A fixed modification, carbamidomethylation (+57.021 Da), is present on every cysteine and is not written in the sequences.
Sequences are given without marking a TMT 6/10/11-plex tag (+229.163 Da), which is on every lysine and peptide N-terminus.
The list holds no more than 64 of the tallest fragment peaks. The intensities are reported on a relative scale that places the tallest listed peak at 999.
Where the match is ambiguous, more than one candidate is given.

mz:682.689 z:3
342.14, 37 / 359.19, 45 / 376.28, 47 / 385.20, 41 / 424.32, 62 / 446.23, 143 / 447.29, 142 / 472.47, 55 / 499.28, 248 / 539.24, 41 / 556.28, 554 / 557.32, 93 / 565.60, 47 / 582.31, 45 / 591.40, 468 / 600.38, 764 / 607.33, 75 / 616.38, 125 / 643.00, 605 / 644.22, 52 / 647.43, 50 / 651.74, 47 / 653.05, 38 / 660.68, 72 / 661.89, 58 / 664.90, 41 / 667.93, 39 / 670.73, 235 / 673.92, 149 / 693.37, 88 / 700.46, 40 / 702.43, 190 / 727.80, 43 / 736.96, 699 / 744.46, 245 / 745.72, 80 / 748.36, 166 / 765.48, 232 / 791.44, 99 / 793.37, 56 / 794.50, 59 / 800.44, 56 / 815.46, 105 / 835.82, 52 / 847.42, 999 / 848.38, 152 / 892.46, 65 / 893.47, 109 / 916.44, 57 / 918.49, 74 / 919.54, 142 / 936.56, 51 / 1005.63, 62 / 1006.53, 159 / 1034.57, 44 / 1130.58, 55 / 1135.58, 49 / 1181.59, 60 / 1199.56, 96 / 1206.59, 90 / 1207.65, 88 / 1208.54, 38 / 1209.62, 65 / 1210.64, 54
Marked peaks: 499.28 [y5]; 556.28 [y6]; 744.46 [y8]; 815.46 [y9]; 916.44 [y10]; 1199.56 [y12]; 600.38 [y12^2+]; 359.19 [b1]; 748.36 [b4]; 847.42 [b5]; 1130.58 [b7]; 616.38 [b8^2+]; 702.43 [b10^2+]; 745.72 [b11^2+]; 936.56 [b16^2+]; 385.20 [y4-NH3]; 539.24 [y6-NH3]; 1181.59 [y12-H2O]; 591.40 [y12-H2O^2+]; 607.33 [b8-H2O^2+]; 643.00 [b9-H2O^2+]; 693.37 [b10-H2O^2+]; 736.96 [b11-H2O^2+]; 765.48 [b12-H2O^2+]; 848.38 [b5 13C]
Assignment: EPEYVPWTATSGPGGIR (almost certain, 99%)
PTMs: only the fixed ones
Calculated monoisotopic mass: 2045.0421 Da
Matched intensity: 68%
Cleavages seen: 10 of 16
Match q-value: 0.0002
Source protein: Nuclear pore complex protein Nup133 (NUP133, Q8WUM0)
Species: Homo sapiens
Neutral mass: 2045.045 Da

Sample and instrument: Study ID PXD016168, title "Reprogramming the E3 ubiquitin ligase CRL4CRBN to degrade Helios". The sample was taken from Homo sapiens. Conditions of this sample: run type: fraction series; strain: Jurkat; material: cells; health: T-cell acute lymphoblastic leukemia cell line; time: 4 hours; tmt channels: vehicle (DMSO) x3, ALV1 1 µM, ALV2 1 µM; fraction: 4. For digestion, trypsin was used. Spectra were recorded on Orbitrap Fusion Lumos using CID fragmentation. MS2 resolution: low (0.5 m/z tolerance).